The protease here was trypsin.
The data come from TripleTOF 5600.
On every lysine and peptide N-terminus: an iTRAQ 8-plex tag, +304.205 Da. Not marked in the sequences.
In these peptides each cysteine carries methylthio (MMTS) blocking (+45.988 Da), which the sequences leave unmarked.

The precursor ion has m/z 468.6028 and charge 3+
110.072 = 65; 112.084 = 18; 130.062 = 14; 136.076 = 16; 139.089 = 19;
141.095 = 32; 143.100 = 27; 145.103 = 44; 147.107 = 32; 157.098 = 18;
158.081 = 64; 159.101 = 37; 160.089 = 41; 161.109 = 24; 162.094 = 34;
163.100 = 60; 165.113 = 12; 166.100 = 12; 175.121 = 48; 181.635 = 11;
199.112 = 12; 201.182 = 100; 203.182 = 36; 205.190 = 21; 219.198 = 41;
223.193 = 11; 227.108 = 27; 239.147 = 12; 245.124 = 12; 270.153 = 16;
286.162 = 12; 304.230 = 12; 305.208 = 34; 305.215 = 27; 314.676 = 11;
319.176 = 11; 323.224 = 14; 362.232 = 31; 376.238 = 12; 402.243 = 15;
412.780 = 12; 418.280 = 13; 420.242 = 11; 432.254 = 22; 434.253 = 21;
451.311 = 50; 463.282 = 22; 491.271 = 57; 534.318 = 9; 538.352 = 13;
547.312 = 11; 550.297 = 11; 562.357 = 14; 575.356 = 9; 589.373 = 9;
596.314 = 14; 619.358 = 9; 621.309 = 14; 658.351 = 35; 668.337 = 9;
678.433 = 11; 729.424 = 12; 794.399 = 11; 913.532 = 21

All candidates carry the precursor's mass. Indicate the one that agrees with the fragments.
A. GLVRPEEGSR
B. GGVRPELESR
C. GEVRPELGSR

Option: C; peptide: GEVRPELGSR.

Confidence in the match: 0.98
Peaks accounted for: y1 = 175.121, y3 = 319.176, y3(2+) = 160.089, y4 = 432.254, y6 = 658.351, y8 = 913.532, b1 = 362.232, b2 = 491.271, y2-NH3 = 245.124, b4-NH3 = 729.424, b7-H2O(2+) = 534.318, a2 = 463.282, a3 = 562.357